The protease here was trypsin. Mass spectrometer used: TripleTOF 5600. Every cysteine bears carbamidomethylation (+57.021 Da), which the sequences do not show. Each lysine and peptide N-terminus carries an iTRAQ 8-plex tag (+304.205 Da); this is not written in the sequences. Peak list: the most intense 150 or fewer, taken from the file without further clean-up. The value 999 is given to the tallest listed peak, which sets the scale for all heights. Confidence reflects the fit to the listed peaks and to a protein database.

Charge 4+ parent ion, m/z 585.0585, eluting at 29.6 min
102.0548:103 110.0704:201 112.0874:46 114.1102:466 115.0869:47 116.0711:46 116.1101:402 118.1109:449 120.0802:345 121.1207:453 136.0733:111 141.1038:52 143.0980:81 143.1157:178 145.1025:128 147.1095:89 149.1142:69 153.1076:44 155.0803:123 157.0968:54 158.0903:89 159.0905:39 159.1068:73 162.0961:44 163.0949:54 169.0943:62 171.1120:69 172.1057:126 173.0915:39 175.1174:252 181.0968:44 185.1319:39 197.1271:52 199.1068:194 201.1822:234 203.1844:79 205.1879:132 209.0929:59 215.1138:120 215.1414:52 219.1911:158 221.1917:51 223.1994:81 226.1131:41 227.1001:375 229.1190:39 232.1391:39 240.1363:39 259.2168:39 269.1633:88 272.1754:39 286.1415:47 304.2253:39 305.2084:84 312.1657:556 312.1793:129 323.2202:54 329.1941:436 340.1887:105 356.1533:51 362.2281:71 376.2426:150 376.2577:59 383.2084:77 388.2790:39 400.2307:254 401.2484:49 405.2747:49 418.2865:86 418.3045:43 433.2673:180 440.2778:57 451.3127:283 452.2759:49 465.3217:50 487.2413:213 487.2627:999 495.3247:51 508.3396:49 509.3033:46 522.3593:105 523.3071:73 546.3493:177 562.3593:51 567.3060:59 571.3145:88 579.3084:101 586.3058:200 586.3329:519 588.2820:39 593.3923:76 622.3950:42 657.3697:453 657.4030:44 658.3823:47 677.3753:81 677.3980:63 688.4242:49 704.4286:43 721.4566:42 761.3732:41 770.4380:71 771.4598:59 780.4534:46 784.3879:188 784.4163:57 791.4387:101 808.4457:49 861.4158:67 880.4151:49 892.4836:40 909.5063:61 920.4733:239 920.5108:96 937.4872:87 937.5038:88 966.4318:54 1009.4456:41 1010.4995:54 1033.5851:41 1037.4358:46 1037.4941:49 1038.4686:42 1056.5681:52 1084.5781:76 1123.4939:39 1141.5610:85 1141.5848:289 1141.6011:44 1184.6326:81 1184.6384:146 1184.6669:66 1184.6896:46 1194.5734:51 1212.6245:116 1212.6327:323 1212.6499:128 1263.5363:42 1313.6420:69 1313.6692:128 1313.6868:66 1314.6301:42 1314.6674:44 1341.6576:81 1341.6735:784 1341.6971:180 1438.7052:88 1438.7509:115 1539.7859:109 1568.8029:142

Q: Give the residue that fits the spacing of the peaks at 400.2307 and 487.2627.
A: Gap: 87.0320 | Match: serine (S) | Residue mass: 87.0320

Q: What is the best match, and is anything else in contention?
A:
- AFREEFGAEPELAVSAPGR (0.99)

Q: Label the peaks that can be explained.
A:
- y(5), 487.2627
- b(9), 1341.6735
- y(3)-NH3, 312.1657
- reporter ion, 114.1102
- reporter ion, 121.1207
- y(7), 657.3697
- reporter ion, 118.1109
- y(3), 329.1941
- reporter ion, 116.1101
- b(8), 1212.6327
- b(7), 1141.5848
- y(4), 400.2307
- y(1), 175.1174
- b(5)-NH3, 920.4733
- b(11) 2+, 784.3879
- b(1), 376.2426
- a(8), 1184.6384
- internal-PG, 155.0803
- y(2)-NH3, 215.1138
- internal-PEL, 340.1887
- Imm-E, 102.0548
- b(4)-NH3, 791.4387
- y(1)-NH3, 158.0903
- b(5), 937.5038
- b(10), 1438.7052
- y(4)-NH3, 383.2084
- b(6), 1084.5781
- y(8), 770.4380
- internal-AV, 171.1120
- a(9), 1313.6868
- a(5), 909.5063
- a(2), 495.3247
- b(4), 808.4457
- Imm-R-NH3, 112.0874
- y(2), 232.1391

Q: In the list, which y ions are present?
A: y1, y2, y3, y4, y5, y7 and y8.

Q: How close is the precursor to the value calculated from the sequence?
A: We calculate m/z 585.0590, so the error is -0.8 ppm.

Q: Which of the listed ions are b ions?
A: b1, b4, b5, b6, b7, b8, b9, b10 and b11.